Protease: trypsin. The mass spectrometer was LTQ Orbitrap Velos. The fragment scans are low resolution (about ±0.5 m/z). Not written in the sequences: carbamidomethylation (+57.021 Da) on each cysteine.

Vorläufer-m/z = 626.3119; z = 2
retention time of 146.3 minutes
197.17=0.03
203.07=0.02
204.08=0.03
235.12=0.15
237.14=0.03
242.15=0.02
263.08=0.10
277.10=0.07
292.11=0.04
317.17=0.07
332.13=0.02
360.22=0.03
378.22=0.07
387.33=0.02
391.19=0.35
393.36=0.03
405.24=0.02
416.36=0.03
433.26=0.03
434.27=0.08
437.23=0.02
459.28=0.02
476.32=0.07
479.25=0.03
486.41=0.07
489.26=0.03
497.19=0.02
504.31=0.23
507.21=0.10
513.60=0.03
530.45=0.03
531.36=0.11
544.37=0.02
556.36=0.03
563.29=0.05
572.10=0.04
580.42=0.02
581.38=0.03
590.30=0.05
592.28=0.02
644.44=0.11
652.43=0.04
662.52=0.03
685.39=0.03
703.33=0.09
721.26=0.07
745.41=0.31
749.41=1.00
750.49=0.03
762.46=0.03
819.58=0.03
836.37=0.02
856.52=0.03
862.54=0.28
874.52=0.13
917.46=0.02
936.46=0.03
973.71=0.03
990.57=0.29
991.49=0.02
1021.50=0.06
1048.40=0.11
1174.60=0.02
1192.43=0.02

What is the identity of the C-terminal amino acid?
The residue is lysine (K).

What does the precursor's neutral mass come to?
With 1.00728 as the proton mass, (m/z − 1.00728) × 2 = 1250.609 Da.

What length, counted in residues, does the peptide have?
The peptide has 11 residues.

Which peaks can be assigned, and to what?
204.08 (y2), 317.17 (y3), 416.36 (y4), 531.36 (y5), 644.44 (y6), 745.41 (y7), 874.52 (y8), 1021.50 (y9), 378.22 (b3), 507.21 (b4), 721.26 (b6), 836.37 (b7), 1048.40 (b9), 856.52 (y8-H2O), 360.22 (b3-H2O), 489.26 (b4-H2O), 590.30 (b5-H2O), 703.33 (b6-H2O), 917.46 (b8-H2O), 203.07 (a2), 479.25 (a4)

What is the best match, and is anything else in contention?
DDFETLDVLGK (prob. 0.99)

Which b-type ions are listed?
b3, b4, b6, b7 and b9.

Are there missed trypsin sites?
None.